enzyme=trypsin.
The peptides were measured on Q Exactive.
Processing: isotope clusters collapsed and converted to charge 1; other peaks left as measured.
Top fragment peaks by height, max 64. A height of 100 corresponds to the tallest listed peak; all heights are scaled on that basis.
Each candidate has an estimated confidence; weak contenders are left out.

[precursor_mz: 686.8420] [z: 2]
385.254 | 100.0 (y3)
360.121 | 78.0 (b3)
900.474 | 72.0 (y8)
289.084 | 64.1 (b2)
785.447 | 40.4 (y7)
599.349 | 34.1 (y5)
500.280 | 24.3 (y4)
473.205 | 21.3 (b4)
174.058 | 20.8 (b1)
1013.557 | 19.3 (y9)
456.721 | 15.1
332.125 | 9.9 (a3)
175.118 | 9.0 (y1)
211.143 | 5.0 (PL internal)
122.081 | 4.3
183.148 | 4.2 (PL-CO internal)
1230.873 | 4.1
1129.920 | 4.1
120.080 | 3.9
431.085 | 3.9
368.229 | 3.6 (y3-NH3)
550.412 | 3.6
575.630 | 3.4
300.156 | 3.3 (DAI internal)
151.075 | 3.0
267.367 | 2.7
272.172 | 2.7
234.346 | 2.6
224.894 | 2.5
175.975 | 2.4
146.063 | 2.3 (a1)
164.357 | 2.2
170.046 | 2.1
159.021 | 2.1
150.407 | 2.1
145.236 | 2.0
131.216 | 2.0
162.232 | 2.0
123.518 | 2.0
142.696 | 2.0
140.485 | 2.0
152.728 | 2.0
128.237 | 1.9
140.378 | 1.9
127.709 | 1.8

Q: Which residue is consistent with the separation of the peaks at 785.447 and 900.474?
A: The gap is 115.027, which matches aspartate (D), residue mass 115.027.

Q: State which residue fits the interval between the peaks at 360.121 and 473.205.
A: The separation is 113.084, consistent with leucine or isoleucine (L/I) at residue mass 113.084.

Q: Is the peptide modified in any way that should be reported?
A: Yes, the peptide carries acetylation on the N-terminus.

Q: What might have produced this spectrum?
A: [+42.0106]-MDAIDSVVDPLR
Probability: 99%

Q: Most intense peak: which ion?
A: That's y3 at m/z 385.254, in other words the last 3 residues (PLR), charge 1+.

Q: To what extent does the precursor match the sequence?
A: Against the calculated m/z of 686.8425, the error is -0.7 ppm.

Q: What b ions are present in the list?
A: b1, b2, b3 and b4.

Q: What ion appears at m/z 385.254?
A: The ion observed at m/z 385.254 is y3. It represents the last 3 residues (PLR), charge 1+.